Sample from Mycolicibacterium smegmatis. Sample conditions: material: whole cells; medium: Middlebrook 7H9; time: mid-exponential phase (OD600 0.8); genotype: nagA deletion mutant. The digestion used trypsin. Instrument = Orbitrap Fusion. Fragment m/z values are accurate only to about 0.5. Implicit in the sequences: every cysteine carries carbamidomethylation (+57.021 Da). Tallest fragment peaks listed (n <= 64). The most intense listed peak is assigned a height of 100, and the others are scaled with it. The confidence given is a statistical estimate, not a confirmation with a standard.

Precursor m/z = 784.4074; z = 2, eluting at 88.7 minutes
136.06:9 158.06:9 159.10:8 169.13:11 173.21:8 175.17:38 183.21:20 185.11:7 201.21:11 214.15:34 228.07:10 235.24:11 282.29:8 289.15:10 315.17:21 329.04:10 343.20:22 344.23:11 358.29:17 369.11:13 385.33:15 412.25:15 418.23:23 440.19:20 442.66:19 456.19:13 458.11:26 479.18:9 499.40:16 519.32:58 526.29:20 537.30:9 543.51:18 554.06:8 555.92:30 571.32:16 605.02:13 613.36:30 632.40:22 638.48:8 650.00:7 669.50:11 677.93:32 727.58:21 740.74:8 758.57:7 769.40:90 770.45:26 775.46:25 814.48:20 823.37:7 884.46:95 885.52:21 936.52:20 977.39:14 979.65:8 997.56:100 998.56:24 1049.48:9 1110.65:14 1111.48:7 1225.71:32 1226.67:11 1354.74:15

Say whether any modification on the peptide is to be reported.
Modifications to report: none.

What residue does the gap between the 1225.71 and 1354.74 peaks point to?
Peak-to-peak difference 129.03; matches glutamate (E), residue mass 129.04.

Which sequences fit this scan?
GGVEDLLDHITSGVR, 0.99

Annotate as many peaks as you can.
y1+ = 175.17, y4+ = 418.23, y5+ = 519.32, y6+ = 632.40, y7+ = 769.40, y7++ = 385.33, y8+ = 884.46, y8++ = 442.66, y9+ = 997.56, y9++ = 499.40, y10+ = 1110.65, y10++ = 555.92, y11+ = 1225.71, y11++ = 613.36, y12+ = 1354.74, y12++ = 677.93, y13++ = 727.58, b3+ = 214.15, b4+ = 343.20, b5+ = 458.11, b6+ = 571.32, b9+ = 936.52, b10+ = 1049.48, y9-H2O+ = 979.65, b5-H2O+ = 440.19, a4+ = 315.17, precursor-H2O++ = 775.46, y7+ isotope = 770.45, y8+ isotope = 885.52, y9+ isotope = 998.56, y10+ isotope = 1111.48, y11+ isotope = 1226.67

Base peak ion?
Ion y9+ is the peak at m/z 997.56: the last 9 residues (LDHITSGVR), charge 1+.